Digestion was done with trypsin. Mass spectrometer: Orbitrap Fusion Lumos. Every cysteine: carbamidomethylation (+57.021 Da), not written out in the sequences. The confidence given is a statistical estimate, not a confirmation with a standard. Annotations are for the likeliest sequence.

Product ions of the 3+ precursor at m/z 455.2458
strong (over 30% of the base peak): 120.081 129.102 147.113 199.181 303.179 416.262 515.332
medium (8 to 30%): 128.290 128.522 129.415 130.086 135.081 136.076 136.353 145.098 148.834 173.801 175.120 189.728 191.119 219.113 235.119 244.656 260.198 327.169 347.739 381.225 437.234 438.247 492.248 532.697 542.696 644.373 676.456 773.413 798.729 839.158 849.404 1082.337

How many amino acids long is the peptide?
Length: 11 residues.

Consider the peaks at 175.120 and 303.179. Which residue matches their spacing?
Spacing 128.059 -> glutamine (Q), residue mass 128.059.

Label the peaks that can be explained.
175.12 y1, 303.18 y2, 416.26 y3, 515.33 y4, 644.37 y5, 773.41 y6, 492.25 b4, 849.40 b7, 327.17 b3-H2O, 120.08 immonium F

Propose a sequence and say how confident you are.
SKEFVEEVIQR (confidence 0.98)

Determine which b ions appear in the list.
b4 and b7.

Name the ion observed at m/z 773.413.
m/z 773.413 = y6; the last 6 residues (EEVIQR), charge 1+.

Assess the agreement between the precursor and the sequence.
The calculated m/z is 455.2454, so the error is +0.9 ppm.